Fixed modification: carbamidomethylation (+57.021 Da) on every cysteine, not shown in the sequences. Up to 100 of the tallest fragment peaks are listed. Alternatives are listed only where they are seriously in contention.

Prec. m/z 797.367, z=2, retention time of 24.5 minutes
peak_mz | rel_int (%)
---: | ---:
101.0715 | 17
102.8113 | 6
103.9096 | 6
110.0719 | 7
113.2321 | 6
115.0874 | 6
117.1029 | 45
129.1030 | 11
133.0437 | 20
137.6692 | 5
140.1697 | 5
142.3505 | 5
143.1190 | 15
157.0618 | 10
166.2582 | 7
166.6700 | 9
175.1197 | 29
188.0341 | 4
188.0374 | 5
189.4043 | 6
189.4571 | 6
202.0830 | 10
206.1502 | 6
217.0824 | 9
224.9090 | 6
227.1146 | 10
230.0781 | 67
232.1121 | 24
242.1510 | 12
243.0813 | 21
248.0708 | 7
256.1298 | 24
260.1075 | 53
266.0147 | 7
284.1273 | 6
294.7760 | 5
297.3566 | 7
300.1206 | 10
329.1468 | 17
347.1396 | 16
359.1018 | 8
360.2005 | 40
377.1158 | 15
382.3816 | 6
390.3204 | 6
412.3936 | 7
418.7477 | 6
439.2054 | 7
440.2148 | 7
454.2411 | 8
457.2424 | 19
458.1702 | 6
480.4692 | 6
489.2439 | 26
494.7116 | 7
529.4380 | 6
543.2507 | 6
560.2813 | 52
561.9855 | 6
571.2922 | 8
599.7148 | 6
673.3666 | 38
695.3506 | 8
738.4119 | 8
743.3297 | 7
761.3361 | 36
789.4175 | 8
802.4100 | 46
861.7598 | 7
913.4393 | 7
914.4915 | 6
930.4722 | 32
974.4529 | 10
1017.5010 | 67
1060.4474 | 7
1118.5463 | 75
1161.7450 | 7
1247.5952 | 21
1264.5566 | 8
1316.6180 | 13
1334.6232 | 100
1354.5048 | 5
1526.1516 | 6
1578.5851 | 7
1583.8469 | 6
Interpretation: VCSETSQELAEGQR
Estimated confidence: secure, 99%
Alternative assignments: none found
Calculated mass: 1592.7100 Da
Backbone bonds with an ion: 11 of 13
Protein: PDZ and LIM domain protein 5 (PDLIM5, Q96HC4)
Position in protein: 212-225
Species: Homo sapiens
Observed mass: 1592.719 Da
Residues the ladder does not order: V1-C2, G12-Q13
Ions assigned: {"175.1197": "y1", "360.2005": "y3", "489.2439": "y4", "560.2813": "y5", "673.3666": "y6", "802.4100": "y7", "930.4722": "y8", "1017.5010": "y9", "1118.5463": "y10", "1247.5952": "y11", "1334.6232": "y12", "260.1075": "b2", "347.1396": "b3", "543.2507": "y5-NH3", "913.4393": "y8-NH3", "1316.6180": "y12-H2O", "458.1702": "b4-H2O", "232.1121": "a2", "217.0824": "int SE", "248.0708": "int CS", "359.1018": "int CSE-H2O", "377.1158": "int CSE", "101.0715": "Q immonium", "133.0437": "C(cam) immonium"}

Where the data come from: In terms of species, the sample is from Homo sapiens. Recorded for this sample: clinical group: histologically normal; time: adult; material: heart; extract: basic reversed-phase peptide fractionation; method: basic reversed-phase fractionation, LTQ Orbitrap Velos; fraction: 18. Tandem mass spectra were obtained by HCD.